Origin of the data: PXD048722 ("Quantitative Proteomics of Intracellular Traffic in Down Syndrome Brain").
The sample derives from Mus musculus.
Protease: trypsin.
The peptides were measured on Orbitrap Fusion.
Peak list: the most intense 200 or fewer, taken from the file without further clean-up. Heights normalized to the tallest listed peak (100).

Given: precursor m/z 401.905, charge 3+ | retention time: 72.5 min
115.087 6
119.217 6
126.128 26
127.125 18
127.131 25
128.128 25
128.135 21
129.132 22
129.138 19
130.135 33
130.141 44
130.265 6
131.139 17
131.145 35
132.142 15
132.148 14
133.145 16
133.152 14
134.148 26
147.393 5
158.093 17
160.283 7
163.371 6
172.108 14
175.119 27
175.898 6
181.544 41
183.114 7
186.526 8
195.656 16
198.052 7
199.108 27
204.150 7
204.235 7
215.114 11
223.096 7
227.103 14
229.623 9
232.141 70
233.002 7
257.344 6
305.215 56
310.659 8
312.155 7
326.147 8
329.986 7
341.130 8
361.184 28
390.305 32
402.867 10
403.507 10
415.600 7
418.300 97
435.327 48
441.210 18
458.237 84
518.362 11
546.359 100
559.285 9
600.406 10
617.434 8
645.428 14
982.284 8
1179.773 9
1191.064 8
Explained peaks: y1+ = 175.119 | y2+ = 232.141 | y3+ = 361.184 | y4+ = 458.237 | y4++ = 229.623 | y5+ = 559.285 | b1+ = 418.300 | b2+ = 546.359 | b3+ = 645.428 | y1-NH3+ = 158.093 | y2-NH3+ = 215.114 | y4-NH3+ = 441.210 | a1+ = 390.305 | a2+ = 518.362 | a3+ = 617.434 | int. TP = 199.108 | int. PE = 227.103 | cleaved tag = 305.215 | reporter = 126.128 | reporter = 127.125 | reporter = 127.131 | reporter = 128.128 | reporter = 128.135 | reporter = 129.132 | reporter = 129.138 | reporter = 130.135 | reporter = 130.141 | reporter = 131.139 | reporter = 131.145 | reporter = 132.142 | reporter = 132.148 | reporter = 133.145 | reporter = 133.152 | reporter = 134.148
Plausible peptides:
#1 [+304.2071]-LQVTPEGR	0.99
PTMs: a TMTpro tag on the N-terminus
Theoretical neutral mass: 1202.6944 Da
Cleavages seen: 7 of 7
Protein match: 1-phosphatidylinositol 4,5-bisphosphate phosphodiesterase beta-1 (Plcb1, Q9Z1B3)